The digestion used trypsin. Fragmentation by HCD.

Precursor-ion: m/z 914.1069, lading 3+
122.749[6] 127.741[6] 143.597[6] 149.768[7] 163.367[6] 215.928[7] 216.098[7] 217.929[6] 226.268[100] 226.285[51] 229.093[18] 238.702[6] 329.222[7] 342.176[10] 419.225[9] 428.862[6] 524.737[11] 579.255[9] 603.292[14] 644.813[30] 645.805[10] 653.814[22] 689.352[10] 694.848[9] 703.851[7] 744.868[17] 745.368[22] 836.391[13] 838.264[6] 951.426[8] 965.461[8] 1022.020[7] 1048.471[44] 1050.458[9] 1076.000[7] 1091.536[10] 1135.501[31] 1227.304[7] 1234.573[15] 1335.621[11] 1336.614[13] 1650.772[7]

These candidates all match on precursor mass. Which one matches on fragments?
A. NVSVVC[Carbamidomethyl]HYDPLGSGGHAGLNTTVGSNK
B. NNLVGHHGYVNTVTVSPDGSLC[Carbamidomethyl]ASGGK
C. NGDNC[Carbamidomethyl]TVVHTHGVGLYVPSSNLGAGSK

The answer is B, NNLVGHHGYVNTVTVSPDGSLC[Carbamidomethyl]ASGGK. Count the b and y ions that match: 0 for A, 14 for B and 1 for C.

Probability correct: 0.99
Interpreted peaks: 419.23: y5+, 579.26: y6+ +C[Carbamidomethyl], 836.39: y9+ +GSL, 951.43: y10+ +D, 1048.47: y11+ +P, 524.74: y11++, 1135.50: y12+ +S, 1234.57: y13+ +V, 1335.62: y14+ +T, 229.09: b2+ +NN, 342.18: b3+ +L, 1091.54: b10+, 603.29: b11++ +N, 653.81: b12++ +T, 644.81: b12-H2O++, 744.87: b14-H2O++, 745.37: b14-NH3++, 216.10: int(NT), 1336.61: y14+ isotope